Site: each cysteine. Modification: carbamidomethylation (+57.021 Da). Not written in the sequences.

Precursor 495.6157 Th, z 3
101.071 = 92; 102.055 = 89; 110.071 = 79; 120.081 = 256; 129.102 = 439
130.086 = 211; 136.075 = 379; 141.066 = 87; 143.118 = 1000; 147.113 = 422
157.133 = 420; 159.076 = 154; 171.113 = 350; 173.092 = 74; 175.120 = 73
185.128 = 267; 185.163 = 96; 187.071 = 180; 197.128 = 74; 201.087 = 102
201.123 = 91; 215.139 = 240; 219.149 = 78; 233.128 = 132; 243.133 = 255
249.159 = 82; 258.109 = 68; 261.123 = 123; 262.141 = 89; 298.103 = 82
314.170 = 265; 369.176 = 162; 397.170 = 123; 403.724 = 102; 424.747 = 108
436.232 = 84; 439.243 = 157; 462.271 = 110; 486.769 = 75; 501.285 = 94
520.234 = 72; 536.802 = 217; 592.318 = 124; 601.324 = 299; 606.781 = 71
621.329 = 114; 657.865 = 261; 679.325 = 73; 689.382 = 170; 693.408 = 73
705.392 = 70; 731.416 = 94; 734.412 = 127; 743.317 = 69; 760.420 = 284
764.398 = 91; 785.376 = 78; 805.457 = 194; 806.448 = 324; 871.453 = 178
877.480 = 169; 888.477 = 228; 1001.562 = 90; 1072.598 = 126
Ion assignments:
147.11	y1 +K
262.14	y2 +D
689.38	y6
760.42	y7 +A
888.48	y8 +Q
1001.56	y9 +I
501.29	y9^2+
1072.60	y10 +A
536.80	y10^2+
601.32	y11^2+ +E
657.87	y12^2+ +I
171.11	b2 +AV
129.10	y1-18
130.09	y1-17
871.45	y8-17
436.23	y8-17^2+
592.32	y11-18^2+
143.12	a2
314.17	int IEA
101.07	imm Q
102.06	imm E
Best hit: AVIEAIQAGKEIDK, 99%
Modifications: none
Theoretical neutral mass: 1483.8246 Da
Intensity explained: 47%
Cleavages seen: 9 of 13
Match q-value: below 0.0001
Precursor neutral mass: 1483.825 Da

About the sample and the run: The proteins underwent trypsin digestion. The fragmentation method was HCD, and the measurements were made on Orbitrap Exploris 480.